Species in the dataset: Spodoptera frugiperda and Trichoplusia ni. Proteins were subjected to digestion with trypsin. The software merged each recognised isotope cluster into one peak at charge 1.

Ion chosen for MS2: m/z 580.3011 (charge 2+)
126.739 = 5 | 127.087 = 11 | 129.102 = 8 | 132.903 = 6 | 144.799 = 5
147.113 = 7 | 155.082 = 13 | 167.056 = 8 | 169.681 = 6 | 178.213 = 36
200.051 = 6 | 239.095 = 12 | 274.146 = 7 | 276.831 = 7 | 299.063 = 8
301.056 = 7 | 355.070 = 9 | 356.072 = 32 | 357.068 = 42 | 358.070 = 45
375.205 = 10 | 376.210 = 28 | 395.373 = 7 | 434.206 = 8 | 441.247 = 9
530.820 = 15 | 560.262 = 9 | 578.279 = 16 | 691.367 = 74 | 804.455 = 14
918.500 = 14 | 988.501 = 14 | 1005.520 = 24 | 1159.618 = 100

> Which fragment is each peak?
147.11 = y1; 578.28 = y5; 691.37 = y6; 804.46 = y7; 918.50 = y8; 1005.52 = y9; 155.08 = b2; 129.10 = y1-H2O; 560.26 = y5-H2O; 988.50 = y9-NH3; 127.09 = a2

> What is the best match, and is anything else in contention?
GPSNIIETNSK
Assignment confidence: 0.99

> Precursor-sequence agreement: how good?
Expected m/z 580.3013; deviation -0.4 ppm.

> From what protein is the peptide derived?
Protein DPCD (LOC113498350, A0A7E5W0M9, Trichoplusia ni), residues 22 to 32.

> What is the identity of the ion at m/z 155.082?
m/z: 155.082 | Ion: b2 | Description: the first 2 residues (GP), charge 1+